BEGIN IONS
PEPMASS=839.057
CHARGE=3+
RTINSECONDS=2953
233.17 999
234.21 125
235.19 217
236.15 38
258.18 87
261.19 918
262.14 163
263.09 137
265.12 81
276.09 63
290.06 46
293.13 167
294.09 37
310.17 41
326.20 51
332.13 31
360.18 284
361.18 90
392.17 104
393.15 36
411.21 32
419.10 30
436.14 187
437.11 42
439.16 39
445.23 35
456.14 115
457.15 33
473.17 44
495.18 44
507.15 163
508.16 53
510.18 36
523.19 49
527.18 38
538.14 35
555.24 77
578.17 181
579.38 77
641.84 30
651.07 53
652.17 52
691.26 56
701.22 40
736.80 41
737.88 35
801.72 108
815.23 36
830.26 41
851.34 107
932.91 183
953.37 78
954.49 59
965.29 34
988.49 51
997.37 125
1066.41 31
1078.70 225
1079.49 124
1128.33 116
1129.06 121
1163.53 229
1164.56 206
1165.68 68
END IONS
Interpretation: PYVYEYVEGDHPIDFIAAC(cam)EK
Posterior probability: 0.99
PTMs: carbamidomethylation on C19 | Formula: C116H163N25O36S | Matched intensity: 66% | Protein's organism: Bacillus subtilis | Residues the ladder does not order: P1-Y2, G9-H11, D14-F15, E20-K21
Fragment assignments: a2 233.17, b2 261.19, b3 360.18, y10 1163.53, y18++ 1078.70, y10 isotope 1164.56, y3 436.14, y16++ 932.91, y5 578.17, y4 507.15, y17++ 997.37, y19++ 1128.33, y14++ 801.72, y15++ 851.34, b3 isotope 361.18, y2-H2O 258.18, y8 953.37, y2 276.09, y8 isotope 954.49, y6 691.26, y4 isotope 508.16, b4 523.19, a4 495.18, y3 isotope 437.11, y13++ 736.80, b6 815.23, y9 1066.41, a3 332.13, y3-NH3 419.10

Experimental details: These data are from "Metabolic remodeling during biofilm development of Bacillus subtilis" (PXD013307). Sample origin: Bacillus subtilis subsp. subtilis NCIB 3610 = ATCC 6051 = DSM 10. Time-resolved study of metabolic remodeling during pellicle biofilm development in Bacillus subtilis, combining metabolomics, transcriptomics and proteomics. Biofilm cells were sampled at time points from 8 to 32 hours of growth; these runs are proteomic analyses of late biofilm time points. Sample details: strain: NCIB 3610; material: pellicle biofilm cells; time: 32 h. Protease used: trypsin. Fragmentation: HCD. MS2 resolution: low (0.5 m/z tolerance).